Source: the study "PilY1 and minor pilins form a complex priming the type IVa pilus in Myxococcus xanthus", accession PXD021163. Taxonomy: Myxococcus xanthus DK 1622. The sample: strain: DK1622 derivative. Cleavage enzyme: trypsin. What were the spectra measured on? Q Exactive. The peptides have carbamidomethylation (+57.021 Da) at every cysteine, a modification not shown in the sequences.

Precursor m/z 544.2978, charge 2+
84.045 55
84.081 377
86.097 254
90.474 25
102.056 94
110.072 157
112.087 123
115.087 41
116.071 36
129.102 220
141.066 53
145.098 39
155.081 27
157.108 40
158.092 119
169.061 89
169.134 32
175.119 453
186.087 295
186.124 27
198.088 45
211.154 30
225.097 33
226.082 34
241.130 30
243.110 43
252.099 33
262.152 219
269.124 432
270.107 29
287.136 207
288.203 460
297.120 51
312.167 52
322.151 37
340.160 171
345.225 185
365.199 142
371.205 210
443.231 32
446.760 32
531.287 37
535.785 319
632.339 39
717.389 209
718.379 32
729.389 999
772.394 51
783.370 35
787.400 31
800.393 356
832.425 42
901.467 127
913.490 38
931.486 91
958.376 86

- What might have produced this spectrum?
  RVDAAGTELR
Est. probability: 0.99
Close rivals: none

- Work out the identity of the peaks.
  84.045 Imm-E-H2O | 86.097 Imm-L/I | 102.056 Imm-E | 112.087 Imm-R-NH3 | 157.108 y1-H2O | 158.092 y1-NH3 | 175.119 y1 | 288.203 y2 | 371.205 b3 | 535.785 p-NH3²⁺ | 717.389 y7 | 772.394 a8 | 783.370 b8-NH3 | 800.393 b8 | 832.425 y8 | 931.486 y9
Apparently also in the isolation window: ANTAPTADAVR (2+), giving 186.087 b2 | 287.136 b3 | 345.225 y3 | 531.287 y5 | 632.339 y6 | 729.389 y7